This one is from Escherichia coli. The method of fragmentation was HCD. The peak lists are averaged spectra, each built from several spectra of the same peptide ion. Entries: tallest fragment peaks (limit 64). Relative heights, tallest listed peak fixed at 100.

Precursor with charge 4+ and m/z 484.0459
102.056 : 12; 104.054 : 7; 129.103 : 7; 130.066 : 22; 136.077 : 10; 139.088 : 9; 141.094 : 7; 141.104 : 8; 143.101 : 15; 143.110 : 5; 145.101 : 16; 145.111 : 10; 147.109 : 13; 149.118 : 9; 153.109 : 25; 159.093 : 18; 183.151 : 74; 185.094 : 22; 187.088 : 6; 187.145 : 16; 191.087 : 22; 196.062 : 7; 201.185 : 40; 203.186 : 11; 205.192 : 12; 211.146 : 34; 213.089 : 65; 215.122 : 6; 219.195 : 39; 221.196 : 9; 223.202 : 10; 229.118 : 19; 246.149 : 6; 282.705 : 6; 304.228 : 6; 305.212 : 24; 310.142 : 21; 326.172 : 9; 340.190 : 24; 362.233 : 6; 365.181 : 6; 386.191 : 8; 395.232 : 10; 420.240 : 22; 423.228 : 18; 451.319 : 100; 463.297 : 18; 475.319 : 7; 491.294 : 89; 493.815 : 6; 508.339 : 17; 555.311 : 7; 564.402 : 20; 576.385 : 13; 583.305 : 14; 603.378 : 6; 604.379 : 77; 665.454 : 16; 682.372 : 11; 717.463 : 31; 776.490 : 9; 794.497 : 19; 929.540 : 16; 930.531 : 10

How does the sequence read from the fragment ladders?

The precursor appears at m/z 484.0459 with charge 4+; its neutral mass is 1932.154 Da.

The y series is read from the C-terminus and starts from water plus a proton (19.018):
y1 451.319: +432.301 = K(+304.21)
y2 564.402: +113.083 = L/I
y3 665.454: +101.052 = T
y4 794.497: +129.043 = E
From the last y ion to the intact peptide (MH+): 1138.66 = an unread stretch

Beginning at a proton (1.007), read the b ions from the N-terminus:
b1 491.294: +490.287 = W with the terminal +304.21
b2 604.379: +113.085 = L/I
b3 717.463: +113.084 = L/I
b5 929.540: +212.077 = a mass that would fit D + P

Joining the ladders at b 929.540 and y 794.497: 210.13 = a mass that would fit L/I + P

What the steps support is (+304.21)-WLL[212.077 Da][210.13 Da]ETLK(+304.21); they leave the rest open. L stands for leucine or isoleucine, which have the same mass.

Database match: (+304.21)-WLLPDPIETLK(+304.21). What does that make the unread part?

The gap of 212.077 is PD, calculated 212.080.
The gap of 210.13 is PI, calculated 210.137.
The peptide's calculated mass is 1932.155 Da.

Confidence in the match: 0.99
Peaks accounted for:
451.319: y1
491.294: b1
604.379: b2
717.463: b3
305.212: whole tag
340.190: internal PIE
310.142: internal PDP
564.402: y2
794.497: y4
159.093: immonium W
423.228: internal LPDP
463.297: a1
665.454: y3
929.540: b5
576.385: a2
102.056: immonium E
930.531: b5 M+1
326.172: internal LPD
776.490: y4-H2O
493.815: y6-H2O++
282.705: y2++